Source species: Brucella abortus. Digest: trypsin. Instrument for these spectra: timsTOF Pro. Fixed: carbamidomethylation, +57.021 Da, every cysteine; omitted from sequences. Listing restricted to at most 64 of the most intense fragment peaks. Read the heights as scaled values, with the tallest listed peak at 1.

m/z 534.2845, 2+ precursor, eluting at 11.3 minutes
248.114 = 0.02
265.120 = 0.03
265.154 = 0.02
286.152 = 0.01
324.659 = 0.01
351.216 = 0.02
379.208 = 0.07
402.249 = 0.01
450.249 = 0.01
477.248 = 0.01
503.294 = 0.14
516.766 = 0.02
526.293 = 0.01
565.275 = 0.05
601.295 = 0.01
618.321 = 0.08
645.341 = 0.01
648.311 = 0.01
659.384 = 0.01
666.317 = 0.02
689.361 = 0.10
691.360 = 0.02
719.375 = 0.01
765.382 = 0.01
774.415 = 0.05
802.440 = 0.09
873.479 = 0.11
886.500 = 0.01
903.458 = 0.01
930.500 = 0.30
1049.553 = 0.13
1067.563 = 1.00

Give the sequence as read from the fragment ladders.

The neutral mass of the precursor (m/z 534.2845, 2+) is 1066.554 Da.

y series from the C-terminal end, starting value H2O + H+ (19.018):
y 402.249: +383.231 = a gap that this step does not resolve
y 503.294: +101.045 = T
y 618.321: +115.027 = D
y 689.361: +71.040 = A
y 802.440: +113.079 = L/I
y 873.479: +71.039 = A
y 930.500: +57.021 = G
Step from the final y ion to the whole peptide (MH+): 137.06 = H

From a start of one proton (1.007), the b ions read from the N-terminal end:
b 379.208: +378.201 = a gap that this step does not resolve
b 450.249: +71.041 = A
b 565.275: +115.026 = D
b 666.317: +101.042 = T
b 765.382: +99.065 = V
Taking water and the last b ion from MH+ leaves 284.17 = a gap that fits Q + R (order open)

So far the sequence reads HGALADTV(284.17 Da), with masses in place of the unread parts. Leu and Ile weigh the same, so both are written L.

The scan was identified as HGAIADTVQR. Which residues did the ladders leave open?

284.17: QR, 284.160 by calculation
Calculated mass 1066.552 Da; observed 1066.554 Da.

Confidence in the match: 0.99
Labelled peaks: 248.114 -> b3-H2O, 286.152 -> y2-NH3, 324.659 -> b7-H2O++, 351.216 -> a4, 379.208 -> b4, 402.249 -> y3, 450.249 -> b5, 503.294 -> y4, 565.275 -> b6, 601.295 -> y5-NH3, 618.321 -> y5, 648.311 -> b7-H2O, 666.317 -> b7, 689.361 -> y6, 765.382 -> b8, 802.440 -> y7, 873.479 -> y8, 930.500 -> y9, 1067.563 -> prec